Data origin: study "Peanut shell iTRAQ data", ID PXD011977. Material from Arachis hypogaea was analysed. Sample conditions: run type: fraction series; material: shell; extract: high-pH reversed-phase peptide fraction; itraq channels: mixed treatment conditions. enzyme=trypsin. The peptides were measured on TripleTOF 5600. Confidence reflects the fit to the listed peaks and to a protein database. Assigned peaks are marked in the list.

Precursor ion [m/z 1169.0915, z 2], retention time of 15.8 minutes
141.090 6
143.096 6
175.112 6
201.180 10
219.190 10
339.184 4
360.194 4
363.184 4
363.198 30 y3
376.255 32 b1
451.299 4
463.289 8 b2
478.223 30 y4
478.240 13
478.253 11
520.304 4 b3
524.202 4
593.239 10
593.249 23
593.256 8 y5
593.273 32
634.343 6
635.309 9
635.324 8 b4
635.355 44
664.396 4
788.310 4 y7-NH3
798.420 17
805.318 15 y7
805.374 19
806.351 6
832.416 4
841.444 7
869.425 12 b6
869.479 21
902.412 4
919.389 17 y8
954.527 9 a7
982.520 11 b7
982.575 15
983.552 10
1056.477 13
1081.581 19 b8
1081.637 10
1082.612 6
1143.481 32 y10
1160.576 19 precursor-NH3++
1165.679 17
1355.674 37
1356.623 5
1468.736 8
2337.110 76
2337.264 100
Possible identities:
- (itraq8)-ASGDYAIVISHNPDN(deam)DTSR | 99%
Mass error: +21.3 ppm
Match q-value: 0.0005
Observed mass: 2336.168 Da
Residues the ladder does not order: Y5-A6, S10-H11, P13-D14, T17-R19